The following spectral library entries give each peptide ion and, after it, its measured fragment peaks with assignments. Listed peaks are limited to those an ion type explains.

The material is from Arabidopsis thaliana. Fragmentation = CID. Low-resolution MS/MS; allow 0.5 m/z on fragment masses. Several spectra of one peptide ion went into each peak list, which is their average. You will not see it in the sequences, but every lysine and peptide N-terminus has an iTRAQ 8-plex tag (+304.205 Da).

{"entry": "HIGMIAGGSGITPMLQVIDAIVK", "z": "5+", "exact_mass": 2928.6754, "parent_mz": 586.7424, "msms": [[275.8,0.051,"y2 2+"],[451.4,0.469,"y1"],[464.4,0.085,"b6 2+"],[521.2,0.081,"b8 2+"],[550.4,0.294,"y2"],[551.3,0.070,"y2 13C"],[555.4,0.051,"b2"],[564.9,0.084,"b9 2+"],[593.5,0.119,"b10 2+"],[650.2,0.378,"b11 2+"],[700.4,0.127,"b12 2+"],[766.1,1.000,"y11 2+"],[816.7,0.433,"y12 2+"],[1134.3,0.064,"b20 2+"]]}
Confidence: 0.99

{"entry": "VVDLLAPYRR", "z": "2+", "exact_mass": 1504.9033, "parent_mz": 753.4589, "msms": [[404.3,0.415,"b1"],[662.2,0.260,"y5"],[775.5,0.303,"y6"],[888.5,1.000,"y7"],[889.6,0.441,"y7 13C"],[915.7,0.275,"b6"],[1331.8,0.502,"b9"]]}
Confidence: 0.99